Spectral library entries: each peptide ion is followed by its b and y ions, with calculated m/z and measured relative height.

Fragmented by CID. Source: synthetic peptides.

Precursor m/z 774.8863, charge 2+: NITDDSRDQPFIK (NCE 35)
	1402.660   13 b12
	1321.638   7 y11
	1289.576   7 b11
	1220.591   5 y10
	1105.564   11 y9
	1045.454   22 b9
	990.537   6 y8
	917.396   32 b8
	903.505   2 y7
	802.369   1 b7
	747.404   19 y6
	701.833   19 b12²⁺
	661.323   16 y11²⁺
	646.268   18 b6
	645.291   15 b11²⁺
	632.377   28 y5
	610.799   1 y10²⁺
	571.757   12 b10²⁺
	559.236   12 b5
	553.285   12 y9²⁺
	523.231   5 b9²⁺
	504.318   100 y4
	495.772   6 y8²⁺
	459.202   3 b8²⁺
	452.256   5 y7²⁺
	444.209   6 b4
	401.688   3 b7²⁺
	260.197   10 y2
	228.134   6 b2

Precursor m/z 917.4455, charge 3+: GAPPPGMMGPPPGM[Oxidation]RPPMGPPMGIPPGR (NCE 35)
	1760.876   1 y17
	1447.664   1 b15
	1311.635   4 y26²⁺
	1303.665   3 y13
	1291.563   3 b14
	1288.609   6 b27²⁺
	1263.109   100 y25²⁺
	1260.098   3 b26²⁺
	1214.583   46 y24²⁺
	1166.056   6 y23²⁺
	1144.528   3 b13
	1106.503   4 b23²⁺
	1077.993   2 b22²⁺
	1072.025   53 y21²⁺
	1012.472   7 b21²⁺
	1006.505   34 y20²⁺
	990.454   4 b11
	978.519   47 y10
	977.994   47 y19²⁺
	963.946   2 b20²⁺
	921.497   1 y9
	893.401   5 b10
	832.415   8 y16²⁺
	824.445   3 y8
	821.389   5 b17²⁺
	803.904   4 y15²⁺
	796.348   19 b9
	739.327   20 b8
	730.387   4 y14²⁺
	727.392   1 y7
	652.336   5 y13²⁺
	608.286   13 b7
	596.352   1 y6
	555.283   1 y11²⁺
	539.330   1 y5
	477.246   6 b6
	461.252   3 y9²⁺
	426.246   7 y4
	420.224   1 b5
	329.193   1 y3
	323.171   4 b4

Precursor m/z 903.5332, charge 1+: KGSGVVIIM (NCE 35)
	775.438   6 y8
	754.482   100 b8
	718.417   2 y7
	641.398   63 b7
	631.385   1 y6
	574.363   1 y5
	528.314   26 b6
	475.295   1 y4
	429.246   13 b5
	376.226   1 y3
	330.177   1 b4
	273.156   2 b3
	263.142   1 y2

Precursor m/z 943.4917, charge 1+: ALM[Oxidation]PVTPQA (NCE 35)
	872.455   1 y8
	854.444   18 b8
	759.371   21 y7
	726.385   1 b7
	629.333   100 b6
	612.335   76 y6
	528.285   5 b5
	515.282   1 y5
	429.217   1 b4
	416.214   12 y4
	332.164   7 b3
	315.166   13 y3

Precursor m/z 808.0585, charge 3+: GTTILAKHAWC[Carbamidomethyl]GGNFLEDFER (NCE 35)
	1737.744   1 y14
	1600.685   5 y13
	1529.648   5 y12
	1467.716   1 b14
	1353.673   1 b13
	1343.568   22 y11
	1296.652   1 b12
	1239.630   3 b11
	1183.538   42 y10
	1126.516   15 y9
	1082.026   21 y18²⁺
	1079.600   13 b10
	1069.495   15 y8
	1060.007   3 b19²⁺
	968.942   100 y16²⁺
	955.452   33 y7
	933.423   29 y15²⁺
	893.520   23 b9
	869.376   32 y14²⁺
	864.438   17 b16²⁺
	822.483   2 b8
	808.384   1 y6
	800.846   1 y13²⁺
	765.328   14 y12²⁺
	734.362   26 b14²⁺
	695.299   46 y5
	685.424   4 b7
	677.340   11 b13²⁺
	672.288   17 y11²⁺
	648.830   4 b12²⁺
	620.319   10 b11²⁺
	566.257   32 y4
	563.762   1 y9²⁺
	557.329   6 b6
	540.303   13 b10²⁺
	535.251   2 y8²⁺
	486.292   7 b5
	478.230   2 y7²⁺
	451.230   40 y3
	447.264   5 b9²⁺
	373.208   7 b4
	348.153   1 y5²⁺
	343.216   1 b7²⁺
	304.162   4 y2
	260.124   1 b3
	226.119   1 y3²⁺

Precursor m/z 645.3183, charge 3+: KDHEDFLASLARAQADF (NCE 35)
	1227.600   1 b11
	1162.621   1 y11
	1156.563   1 b10
	1049.537   2 y10
	1043.479   1 b9
	978.500   4 y9
	956.447   3 b8
	891.468   3 y8
	885.410   100 b7
	884.934   100 b16²⁺
	845.913   1 y15²⁺
	827.421   58 b15²⁺
	791.902   81 b14²⁺
	778.384   19 y7
	777.383   1 y14²⁺
	772.326   1 b6
	727.873   20 b13²⁺
	707.347   7 y6
	692.354   20 b12²⁺
	655.349   1 y12²⁺
	625.258   1 b5
	614.304   19 b11²⁺
	581.814   1 y11²⁺
	578.785   35 b10²⁺
	551.246   6 y5
	522.243   10 b9²⁺
	510.231   1 b4
	489.754   2 y9²⁺
	480.209   6 y4
	478.727   11 b8²⁺
	446.238   1 y8²⁺
	443.209   6 b7²⁺
	389.696   1 y7²⁺
	381.188   1 b3
	354.177   1 y6²⁺
	352.150   7 y3
	313.132   1 b5²⁺
	281.113   9 y2
	244.129   1 b2

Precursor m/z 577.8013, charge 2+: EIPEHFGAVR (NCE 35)
	1025.553   1 y9
	980.484   1 b9
	912.469   10 y8
	881.415   1 b8
	815.416   1 y7
	810.378   1 b7
	753.357   1 b6
	686.373   3 y6
	606.288   1 b5
	549.314   4 y5
	513.280   6 y9²⁺
	490.745   1 b9²⁺
	469.229   3 b4
	456.738   100 y8²⁺
	441.211   1 b8²⁺
	408.212   1 y7²⁺
	405.693   1 b7²⁺
	402.246   3 y4
	377.182   1 b6²⁺
	345.224   1 y3
	343.690   6 y6²⁺
	340.187   1 b3
	275.161   1 y5²⁺
	274.187   1 y2
	243.134   1 b2
	175.119   1 y1

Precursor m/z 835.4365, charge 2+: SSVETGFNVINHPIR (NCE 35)
	1495.802   20 y13
	1495.754   20 b14
	1396.733   12 y12
	1382.670   3 b13
	1285.617   67 b12
	1267.691   53 y11
	1166.643   52 y10
	1148.558   8 b11
	1109.621   32 y9
	1034.515   14 b10
	962.553   69 y8
	921.431   26 b9
	848.510   36 y7
	822.363   3 b8
	749.442   81 y6
	748.404   45 y13²⁺
	748.381   45 b14²⁺
	708.320   13 b7
	698.870   52 y12²⁺
	643.312   13 b12²⁺
	636.358   100 y5
	634.349   62 y11²⁺
	583.825   7 y10²⁺
	561.251   1 b6
	555.314   2 y9²⁺
	522.315   59 y4
	504.230   6 b5
	403.182   7 b4
	385.256   67 y3
	288.203   1 y2

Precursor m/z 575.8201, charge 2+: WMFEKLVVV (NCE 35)
	1033.554   28 b8
	964.554   3 y8
	934.486   69 b7
	835.417   9 b6
	833.513   72 y7
	722.333   4 b5
	686.445   9 y6
	594.238   3 b4
	557.402   71 y5
	517.281   100 b8²⁺
	482.780   18 y8²⁺
	467.746   24 b7²⁺
	465.195   6 b3
	429.307   17 y4
	418.212   5 b6²⁺
	417.260   7 y7²⁺
	318.127   26 b2
	316.223   68 y3
	217.155   43 y2

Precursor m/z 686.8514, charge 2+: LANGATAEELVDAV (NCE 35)
	1259.611   1 y13
	1255.616   19 b13
	1184.579   36 b12
	1074.531   5 y11
	1069.552   100 b11
	1017.510   5 y10
	970.484   37 b10
	946.473   16 y9
	857.400   28 b9
	845.425   18 y8
	774.388   26 y7
	728.357   31 b8
	645.345   43 y6
	599.315   53 b7
	528.278   29 b6
	516.303   28 y5
	427.230   18 b5
	403.219   23 y4
	356.193   9 b4
	304.150   21 y3
	299.171   10 b3

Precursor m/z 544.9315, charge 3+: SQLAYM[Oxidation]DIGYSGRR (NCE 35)
	1302.567   1 b12
	938.429   1 b8
	923.469   1 y8
	825.345   1 b7
	808.442   1 y7
	773.378   1 y13²⁺
	729.838   1 b13²⁺
	710.318   12 b6
	709.348   100 y12²⁺
	652.806   41 y11²⁺
	638.337   1 y5
	617.288   16 y10²⁺
	563.282   1 b5
	535.756   9 y9²⁺
	404.725   3 y7²⁺
	400.219   2 b4
	348.183   1 y6²⁺
	331.220   1 y2
	329.182   6 b3
	319.672   1 y5²⁺
	238.140   1 y4²⁺
	216.098   12 b2
	194.624   1 y3²⁺
	175.119   1 y1
	166.114   1 y2²⁺

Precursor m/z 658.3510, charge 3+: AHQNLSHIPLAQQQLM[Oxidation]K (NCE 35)
	1310.696   1 b12
	1185.666   1 y10
	1182.638   1 b11
	1111.601   2 b10
	1072.582   70 y9
	998.517   1 b9
	975.529   3 y8
	951.504   2 y16²⁺
	913.970   8 b16²⁺
	901.464   49 b8
	882.975   43 y15²⁺
	862.445   15 y7
	840.452   5 b15²⁺
	818.946   15 y14²⁺
	791.408   10 y6
	788.380   18 b7
	783.910   6 b14²⁺
	761.924   2 y13²⁺
	719.881   5 b13²⁺
	705.382   5 y12²⁺
	663.349   2 y5
	651.321   8 b6
	593.337   11 y10²⁺
	591.823   7 b11²⁺
	564.289   6 b5
	556.304   15 b10²⁺
	536.795   100 y9²⁺
	535.291   6 y4
	499.762   5 b9²⁺
	488.268   1 y8²⁺
	451.236   54 b8²⁺
	451.205   54 b4
	431.726   3 y7²⁺
	407.232   4 y3
	396.208   3 y6²⁺
	394.694   48 b7²⁺
	337.162   4 b3
	332.178   1 y5²⁺
	326.164   3 b6²⁺
	294.148   3 y2
	268.149   1 y4²⁺
	226.106   1 b4²⁺
	209.103   8 b2
	204.120   1 y3²⁺

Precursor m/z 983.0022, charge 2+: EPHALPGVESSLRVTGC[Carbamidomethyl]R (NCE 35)
	1790.885   23 b17
	1630.855   4 b16
	1601.843   8 y15
	1573.833   5 b15
	1530.806   6 y14
	1472.786   10 b14
	1417.722   39 y13
	1373.717   11 b13
	1320.669   8 y12
	1263.647   12 y11
	1217.616   7 b12
	1164.579   11 y10
	1104.532   7 b11
	1035.536   65 y9
	1017.500   15 b10
	948.504   24 y8
	930.468   58 b9
	861.472   66 y7
	815.931   16 b16²⁺
	801.425   100 b8
	801.425   100 y15²⁺
	787.420   5 b15²⁺
	765.906   13 y14²⁺
	748.388   18 y6
	736.896   8 b14²⁺
	709.364   58 y13²⁺
	660.838   1 y12²⁺
	645.336   5 b6
	609.312   5 b12²⁺
	592.287   17 y5
	582.793   5 y10²⁺
	552.770   5 b11²⁺
	548.283   21 b5
	518.272   6 y9²⁺
	509.254   2 b10²⁺
	493.219   15 y4
	435.199   10 b4
	392.171   2 y3
	364.162   1 b3
	335.150   2 y2

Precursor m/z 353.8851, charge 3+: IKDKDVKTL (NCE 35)
	827.499   1 b7
	818.462   1 y7
	703.435   1 y6
	699.404   1 b6
	600.335   3 b5
	575.340   5 y5
	485.308   5 b4
	473.782   100 y8²⁺
	464.777   39 b8²⁺
	460.313   11 y4
	414.253   17 b7²⁺
	409.735   40 y7²⁺
	361.245   7 y3
	357.213   2 b3
	300.671   18 b5²⁺
	288.174   5 y5²⁺
	243.158   6 b4²⁺
	242.186   6 b2
	233.150   6 y2
	230.660   1 y4²⁺
	181.126   1 y3²⁺
	179.110   1 b3²⁺
	132.102   3 y1